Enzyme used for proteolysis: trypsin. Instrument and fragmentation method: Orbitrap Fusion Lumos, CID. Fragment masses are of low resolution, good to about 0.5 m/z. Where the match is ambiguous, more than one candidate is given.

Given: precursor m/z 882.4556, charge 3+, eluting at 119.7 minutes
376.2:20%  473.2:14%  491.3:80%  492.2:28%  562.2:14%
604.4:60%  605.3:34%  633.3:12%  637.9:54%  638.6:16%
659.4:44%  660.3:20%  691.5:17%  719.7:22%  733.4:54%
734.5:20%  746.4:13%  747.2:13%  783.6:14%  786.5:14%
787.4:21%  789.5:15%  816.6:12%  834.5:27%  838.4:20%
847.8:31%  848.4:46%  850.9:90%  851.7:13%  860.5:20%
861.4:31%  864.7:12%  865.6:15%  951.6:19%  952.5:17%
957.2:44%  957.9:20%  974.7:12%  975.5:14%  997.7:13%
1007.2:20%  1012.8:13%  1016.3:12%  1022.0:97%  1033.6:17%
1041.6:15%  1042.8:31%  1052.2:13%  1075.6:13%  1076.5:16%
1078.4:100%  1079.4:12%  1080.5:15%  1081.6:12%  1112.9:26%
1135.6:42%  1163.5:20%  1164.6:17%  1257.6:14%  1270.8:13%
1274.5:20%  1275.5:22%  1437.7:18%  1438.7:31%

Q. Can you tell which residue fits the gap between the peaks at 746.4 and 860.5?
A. Spacing 114.1 -> asparagine (N), residue mass 114.0.

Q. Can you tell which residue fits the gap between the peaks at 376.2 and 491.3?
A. The step is 115.1; serine (S) with formylation has residue mass 115.0 and matches it.

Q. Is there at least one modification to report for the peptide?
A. Yes. On the peptide: a TMT 6/10/11-plex tag on the N-terminus, formylation on S18 and a TMT 6/10/11-plex tag on K19.

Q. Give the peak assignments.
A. y1 +K(tmt) at 376.2, y2 +S(fo) at 491.3, y3 +I at 604.4, y4 +E at 733.4, y6 +AF at 951.6, y7 +E at 1080.5, b4 at 659.4, b5 +S at 746.4, b6 +N at 860.5, b8 +SQ at 1075.6, b10 +QA at 1274.5, b10 2+ at 637.9, b11 +Y at 1437.7, b11 2+ at 719.7, b12 2+ +Q at 783.6, b13 2+ +E at 847.8, b15 2+ +AF at 957.2, b16 2+ +E at 1022.0, b17 2+ +I at 1078.4, b18 2+ +S(fo) at 1135.6, y2-H2O at 473.2, y2 isotope at 492.2, b4 isotope at 660.3, y4 isotope at 734.5, y7 isotope at 1081.6

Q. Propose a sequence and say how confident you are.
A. (tmt)-QTTVSNSQQAYQEAFEIS(fo)K(tmt) [very likely]

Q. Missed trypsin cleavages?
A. No.

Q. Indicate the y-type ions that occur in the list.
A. y1, y2, y3, y4, y6 and y7.

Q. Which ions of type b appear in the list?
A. b4, b5, b6, b8, b10, b11, b12, b13, b15, b16, b17 and b18.